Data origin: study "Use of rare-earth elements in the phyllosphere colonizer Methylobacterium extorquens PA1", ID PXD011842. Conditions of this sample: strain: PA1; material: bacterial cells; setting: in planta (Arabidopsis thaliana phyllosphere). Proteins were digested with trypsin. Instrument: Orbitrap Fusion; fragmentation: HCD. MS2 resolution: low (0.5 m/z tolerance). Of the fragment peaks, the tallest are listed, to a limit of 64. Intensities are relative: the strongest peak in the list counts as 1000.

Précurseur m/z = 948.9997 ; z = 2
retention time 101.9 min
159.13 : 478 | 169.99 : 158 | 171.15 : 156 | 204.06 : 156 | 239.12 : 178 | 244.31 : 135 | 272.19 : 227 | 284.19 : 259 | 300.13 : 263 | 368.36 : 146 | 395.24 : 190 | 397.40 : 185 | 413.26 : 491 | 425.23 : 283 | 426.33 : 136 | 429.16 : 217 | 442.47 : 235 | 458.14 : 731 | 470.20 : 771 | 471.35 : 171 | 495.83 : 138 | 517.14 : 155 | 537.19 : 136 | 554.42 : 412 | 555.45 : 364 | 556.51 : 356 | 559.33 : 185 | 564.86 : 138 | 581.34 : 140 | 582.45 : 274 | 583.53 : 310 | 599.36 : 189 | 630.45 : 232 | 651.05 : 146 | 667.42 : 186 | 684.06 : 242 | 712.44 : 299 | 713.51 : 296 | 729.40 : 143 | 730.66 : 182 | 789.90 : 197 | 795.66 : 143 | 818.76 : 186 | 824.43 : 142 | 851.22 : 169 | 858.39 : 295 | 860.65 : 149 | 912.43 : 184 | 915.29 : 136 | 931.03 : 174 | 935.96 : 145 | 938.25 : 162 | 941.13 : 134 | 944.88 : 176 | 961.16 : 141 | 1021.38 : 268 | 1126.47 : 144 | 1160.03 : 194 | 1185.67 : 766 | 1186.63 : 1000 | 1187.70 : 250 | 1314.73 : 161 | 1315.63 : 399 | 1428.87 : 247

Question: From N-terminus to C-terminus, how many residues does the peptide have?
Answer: It has 17 residues.

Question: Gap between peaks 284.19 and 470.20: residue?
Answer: gap=186.01; residue=tryptophan (W); residue mass=186.08

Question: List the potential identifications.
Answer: GLLWLEPMVEVATPEGR
Confidence in the match: 99%

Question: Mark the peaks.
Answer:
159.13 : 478 immonium W | 169.99 : 158 unknown | 171.15 : 156 unknown | 204.06 : 156 unknown | 239.12 : 178 unknown | 244.31 : 135 unknown | 272.19 : 227 unknown | 284.19 : 259 b3 | 300.13 : 263 unknown | 368.36 : 146 unknown | 395.24 : 190 unknown | 397.40 : 185 unknown | 413.26 : 491 unknown | 425.23 : 283 unknown | 426.33 : 136 unknown | 429.16 : 217 unknown | 442.47 : 235 unknown | 458.14 : 731 y4 | 470.20 : 771 b4 | 471.35 : 171 b4+i | 495.83 : 138 unknown | 517.14 : 155 unknown | 537.19 : 136 unknown | 554.42 : 412 unknown | 555.45 : 364 unknown | 556.51 : 356 unknown | 559.33 : 185 y5 | 564.86 : 138 unknown | 581.34 : 140 unknown | 582.45 : 274 unknown | 583.53 : 310 b5 | 599.36 : 189 unknown | 630.45 : 232 y6 | 651.05 : 146 unknown | 667.42 : 186 unknown | 684.06 : 242 unknown | 712.44 : 299 b6 | 713.51 : 296 unknown | 729.40 : 143 y7 | 730.66 : 182 unknown | 789.90 : 197 unknown | 795.66 : 143 unknown | 818.76 : 186 unknown | 824.43 : 142 unknown | 851.22 : 169 unknown | 858.39 : 295 y8 | 860.65 : 149 unknown | 912.43 : 184 unknown | 915.29 : 136 unknown | 931.03 : 174 unknown | 935.96 : 145 unknown | 938.25 : 162 unknown | 941.13 : 134 unknown | 944.88 : 176 unknown | 961.16 : 141 unknown | 1021.38 : 268 unknown | 1126.47 : 144 unknown | 1160.03 : 194 unknown | 1185.67 : 766 y11 | 1186.63 : 1000 unknown | 1187.70 : 250 unknown | 1314.73 : 161 y12 | 1315.63 : 399 unknown | 1428.87 : 247 unknown

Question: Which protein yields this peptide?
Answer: Formate dehydrogenase (KEC54_25360, A0AAX3WHX1), residues 45 to 61 (not unique: other genes encoding it, 2).

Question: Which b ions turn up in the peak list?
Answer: b3, b4, b5 and b6.

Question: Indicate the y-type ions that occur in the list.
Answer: y4, y5, y6, y7, y8, y11 and y12.